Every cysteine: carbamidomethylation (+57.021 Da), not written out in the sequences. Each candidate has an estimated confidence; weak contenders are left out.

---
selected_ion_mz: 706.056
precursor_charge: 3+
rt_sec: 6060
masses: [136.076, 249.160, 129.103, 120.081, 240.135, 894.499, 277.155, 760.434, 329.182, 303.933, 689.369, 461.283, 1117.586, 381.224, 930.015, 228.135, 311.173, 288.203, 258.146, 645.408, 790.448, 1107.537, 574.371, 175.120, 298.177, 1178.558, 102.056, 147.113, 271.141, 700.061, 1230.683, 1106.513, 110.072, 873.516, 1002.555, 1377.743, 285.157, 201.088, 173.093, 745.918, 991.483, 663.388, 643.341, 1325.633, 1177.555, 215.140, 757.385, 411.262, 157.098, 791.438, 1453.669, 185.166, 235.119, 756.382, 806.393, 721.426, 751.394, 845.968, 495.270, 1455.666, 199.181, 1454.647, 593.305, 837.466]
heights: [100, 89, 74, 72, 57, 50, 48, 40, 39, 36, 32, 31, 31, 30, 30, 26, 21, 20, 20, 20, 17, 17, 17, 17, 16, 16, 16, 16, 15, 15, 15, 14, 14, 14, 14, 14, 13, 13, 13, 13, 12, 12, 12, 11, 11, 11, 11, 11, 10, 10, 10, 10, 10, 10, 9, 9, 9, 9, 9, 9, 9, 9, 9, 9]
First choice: EKAPSIIFIDELDAIGTKR (prob. 0.90)
PTMs: none; Matched intensity: 45%; Cleavages seen: 14 of 18; Source protein: 26S proteasome regulatory subunit 6A (Psmc3, O88685); Organism: Mus musculus; Neutral mass: 2115.146 Da
Peak labels: 102.06 [a1] | 120.08 [immonium F] | 175.12 [y1] | 240.14 [b2-H2O] | 258.15 [b2] | 298.18 [internal PSI] | 311.17 [b3-H2O] | 329.18 [b3] | 411.26 [internal PSII] | 461.28 [y4] | 574.37 [y5] | 645.41 [y6] | 689.37 [y12^2] | 700.06 [parent-H2O^3] | 721.43 [b7-H2O] | 745.92 [y13^2] | 760.43 [y7] | 837.47 [y15-NH3^2] | 845.97 [y15^2] | 873.52 [y8] | 894.50 [y16^2] | 930.02 [y17^2] | 1002.56 [y9] | 1117.59 [y10] | 1230.68 [y11] | 1377.74 [y12]

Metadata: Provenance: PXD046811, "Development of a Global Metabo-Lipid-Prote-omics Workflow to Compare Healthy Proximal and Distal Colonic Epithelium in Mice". Taxonomy: Mus musculus. Recorded for this sample: genotype: wild type; health: healthy. The enzyme used for digestion was trypsin. Fragmentation: HCD; instrument: Q Exactive HF-X.